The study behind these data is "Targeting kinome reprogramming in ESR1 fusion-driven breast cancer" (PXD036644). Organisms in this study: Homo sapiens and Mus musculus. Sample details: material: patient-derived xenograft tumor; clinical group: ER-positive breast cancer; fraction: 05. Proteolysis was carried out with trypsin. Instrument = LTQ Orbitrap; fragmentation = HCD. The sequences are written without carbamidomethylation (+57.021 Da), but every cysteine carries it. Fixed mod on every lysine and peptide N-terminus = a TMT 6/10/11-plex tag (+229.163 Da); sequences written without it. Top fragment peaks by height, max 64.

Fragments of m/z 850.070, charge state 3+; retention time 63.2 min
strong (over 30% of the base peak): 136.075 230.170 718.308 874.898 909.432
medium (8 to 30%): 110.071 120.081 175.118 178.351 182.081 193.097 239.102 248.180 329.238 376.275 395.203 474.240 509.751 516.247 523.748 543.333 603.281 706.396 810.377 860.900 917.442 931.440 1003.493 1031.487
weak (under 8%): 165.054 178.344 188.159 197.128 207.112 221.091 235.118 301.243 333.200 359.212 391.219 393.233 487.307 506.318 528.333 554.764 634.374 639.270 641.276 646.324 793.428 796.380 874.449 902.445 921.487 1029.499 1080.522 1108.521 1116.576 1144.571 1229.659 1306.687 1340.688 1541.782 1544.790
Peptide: EDEDPHRPPTSEELLTAYGY 0.99
Elemental formula: C109[13C]4H167N26[15N]O40 | Explained intensity: 50% | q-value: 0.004 | Protein match: Large subunit GTPase 1 homolog (LSG1, Q9H089) | Residues: 496-515 | Protein's organism: Homo sapiens | Measured neutral mass: 2547.188 Da | Cleavage: one end was not made by the enzyme
Annotation: b4 (718.308), immonium Y (136.075), b13^2 (874.898), whole tag (230.170), b12^2 (810.377), immonium H (110.071), b2 (474.240), b14^2 (931.440), y1 (182.081), y2 (239.102), b3 (603.281), internal PHR (391.219), internal PPTSEE (641.276), b1 (359.212), y2-18 (221.091), b7 (1108.521), b16-18^2 (1029.499), b7^2 (554.764), a7 (1080.522), internal PH (235.118)